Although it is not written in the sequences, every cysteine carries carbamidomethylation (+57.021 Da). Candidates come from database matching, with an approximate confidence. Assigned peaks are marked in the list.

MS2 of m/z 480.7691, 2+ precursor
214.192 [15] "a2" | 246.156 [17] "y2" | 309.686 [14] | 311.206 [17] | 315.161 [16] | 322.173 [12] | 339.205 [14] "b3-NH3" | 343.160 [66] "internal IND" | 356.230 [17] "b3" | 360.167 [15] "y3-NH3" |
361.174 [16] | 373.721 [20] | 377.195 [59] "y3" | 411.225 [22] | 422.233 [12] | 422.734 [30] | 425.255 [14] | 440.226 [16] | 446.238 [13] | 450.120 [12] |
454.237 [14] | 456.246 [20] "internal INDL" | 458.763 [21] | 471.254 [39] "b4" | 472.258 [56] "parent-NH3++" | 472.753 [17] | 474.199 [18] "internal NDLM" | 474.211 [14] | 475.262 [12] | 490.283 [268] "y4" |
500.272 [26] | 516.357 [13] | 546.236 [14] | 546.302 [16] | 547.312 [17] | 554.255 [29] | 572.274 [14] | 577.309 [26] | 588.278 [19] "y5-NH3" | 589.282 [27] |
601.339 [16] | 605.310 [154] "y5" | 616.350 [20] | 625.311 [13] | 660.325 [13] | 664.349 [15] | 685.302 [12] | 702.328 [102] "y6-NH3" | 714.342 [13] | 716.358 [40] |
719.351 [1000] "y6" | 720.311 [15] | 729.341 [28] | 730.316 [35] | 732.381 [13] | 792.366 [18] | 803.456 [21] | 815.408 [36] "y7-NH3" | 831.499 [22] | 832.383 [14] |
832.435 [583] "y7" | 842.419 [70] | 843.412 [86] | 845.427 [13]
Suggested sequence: KINDLMAR, probability 0.99
Mods: none
Chemical formula: C40H73N13O12S
Calculated mass: 959.5222 Da
Precursor mass error: +1.5 ppm
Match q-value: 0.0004
Neutral mass: 959.524 Da

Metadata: The sample was sourced from Adineta vaga. Conditions of this sample: material: whole animal soluble protein extract. The proteins underwent trypsin digestion. Tandem mass spectra were obtained on timsTOF Pro.